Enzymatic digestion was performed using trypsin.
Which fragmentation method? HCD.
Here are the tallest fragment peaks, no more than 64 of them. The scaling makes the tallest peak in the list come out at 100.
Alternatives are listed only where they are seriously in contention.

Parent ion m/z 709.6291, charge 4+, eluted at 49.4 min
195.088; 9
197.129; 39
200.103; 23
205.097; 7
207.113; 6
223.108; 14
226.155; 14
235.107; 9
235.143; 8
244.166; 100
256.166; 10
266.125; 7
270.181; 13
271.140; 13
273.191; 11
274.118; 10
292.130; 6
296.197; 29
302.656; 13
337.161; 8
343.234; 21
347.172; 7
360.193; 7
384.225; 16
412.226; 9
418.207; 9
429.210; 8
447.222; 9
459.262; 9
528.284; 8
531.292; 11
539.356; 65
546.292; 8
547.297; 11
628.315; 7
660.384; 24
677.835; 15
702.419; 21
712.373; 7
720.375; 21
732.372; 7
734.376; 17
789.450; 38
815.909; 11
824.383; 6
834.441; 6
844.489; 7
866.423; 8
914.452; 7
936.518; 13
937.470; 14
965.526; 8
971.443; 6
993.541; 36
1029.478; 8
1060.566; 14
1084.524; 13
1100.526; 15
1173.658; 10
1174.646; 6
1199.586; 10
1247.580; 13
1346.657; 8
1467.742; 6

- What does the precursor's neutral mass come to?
  The m/z less the proton mass (1.00728), all multiplied by 4, is 2834.487 Da.

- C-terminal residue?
  Lysine (K)

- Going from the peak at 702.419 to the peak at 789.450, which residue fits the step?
  The two peaks differ by 87.031; this matches serine (S), residue mass 87.032.

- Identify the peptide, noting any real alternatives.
  LAAQFADAMLQHGIYVIGFSYPVVPK
Probability correct: 99%

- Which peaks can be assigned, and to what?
  m/z 244.166: y(2)
m/z 539.356: y(5)
m/z 197.129: PV internal
m/z 789.450: y(7)
m/z 993.541: y(9)
m/z 296.197: PVV internal
m/z 200.103: AQ internal
m/z 702.419: y(6)
m/z 343.234: y(3)
m/z 734.376: b(14)++
m/z 384.225: b(4)
m/z 677.835: b(13)++
m/z 226.155: y(2)-H2O
m/z 936.518: y(8)
m/z 270.181: y(5)++
m/z 271.140: AAQ internal
m/z 531.292: b(5)
m/z 815.909: b(15)++
m/z 256.166: b(3)
m/z 274.118: GFS-H2O internal
m/z 235.107: FS internal
m/z 195.088: HG internal
m/z 459.262: YPVV internal
m/z 447.222: SYPV internal
m/z 418.207: AAQF internal
m/z 347.172: AQF internal
m/z 205.097: GF internal
m/z 360.193: YPV internal
m/z 266.125: QH internal
m/z 207.113: FS-CO internal
m/z 292.130: GFS internal
m/z 1467.742: b(14)

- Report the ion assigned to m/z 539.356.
  The signal at m/z 539.356 corresponds to y(5), namely the last 5 residues (PVVPK), charge 1+.